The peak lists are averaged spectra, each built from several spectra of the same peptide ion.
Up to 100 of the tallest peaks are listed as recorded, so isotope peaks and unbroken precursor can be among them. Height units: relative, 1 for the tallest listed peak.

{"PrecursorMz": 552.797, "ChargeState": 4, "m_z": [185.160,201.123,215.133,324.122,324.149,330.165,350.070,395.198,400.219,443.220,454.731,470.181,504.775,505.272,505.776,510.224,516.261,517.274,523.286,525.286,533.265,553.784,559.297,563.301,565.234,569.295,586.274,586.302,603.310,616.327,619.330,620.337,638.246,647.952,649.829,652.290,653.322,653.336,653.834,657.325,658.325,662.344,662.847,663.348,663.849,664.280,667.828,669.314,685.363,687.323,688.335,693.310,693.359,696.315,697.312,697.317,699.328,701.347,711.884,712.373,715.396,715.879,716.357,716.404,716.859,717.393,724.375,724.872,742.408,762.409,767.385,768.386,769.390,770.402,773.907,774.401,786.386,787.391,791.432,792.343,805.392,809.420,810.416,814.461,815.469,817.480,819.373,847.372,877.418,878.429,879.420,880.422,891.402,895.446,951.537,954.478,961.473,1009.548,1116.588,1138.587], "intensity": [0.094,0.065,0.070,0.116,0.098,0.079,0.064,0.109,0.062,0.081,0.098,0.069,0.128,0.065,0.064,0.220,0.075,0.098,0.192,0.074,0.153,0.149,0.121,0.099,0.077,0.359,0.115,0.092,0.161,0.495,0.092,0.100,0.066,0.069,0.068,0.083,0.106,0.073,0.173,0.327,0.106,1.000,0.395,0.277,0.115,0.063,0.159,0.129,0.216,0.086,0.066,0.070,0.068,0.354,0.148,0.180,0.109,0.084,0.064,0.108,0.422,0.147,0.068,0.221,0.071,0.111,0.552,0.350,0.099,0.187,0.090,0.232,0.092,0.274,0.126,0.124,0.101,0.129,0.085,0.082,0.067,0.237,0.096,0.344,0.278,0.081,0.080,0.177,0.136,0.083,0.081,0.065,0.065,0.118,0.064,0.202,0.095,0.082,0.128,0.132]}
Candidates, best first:
  VPEPVYTVSVEGHVVSEKPR - 0.99
Mods: none
Calculated mass: 2207.1586 Da
Intensity explained: 41%
Order not shown by the fragments: V1-Y6, S9-V10, S16-R20
Annotated peaks: internal-EGH 324.12, internal-PEP 324.15, y9(2+) 504.78, y9(2+) 13C 505.27, y9(2+) 13C2 505.78, y10(2+) 569.30, internal-PEPVY 586.27, y5 616.33, y12-18(2+) 653.34, y12-17(2+) 653.83, y12(2+) 662.34, y12(2+) 13C 662.85, y12(2+) 13C2 663.35, y12(2+) 13C3 663.85, b6 685.36, internal-PEPVYT 687.32, internal-PEPVYT 13C 688.34, y13(2+) 711.88, y6 715.40, y6 13C 716.40, y14(2+) 762.41, b7-18 768.39, b7-18 13C 769.39, b7 786.39, y7 814.46, y7 13C 815.47, y8 951.54, b9-18 954.48

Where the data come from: This sample is of Zea mays origin. Fragmentation = CID.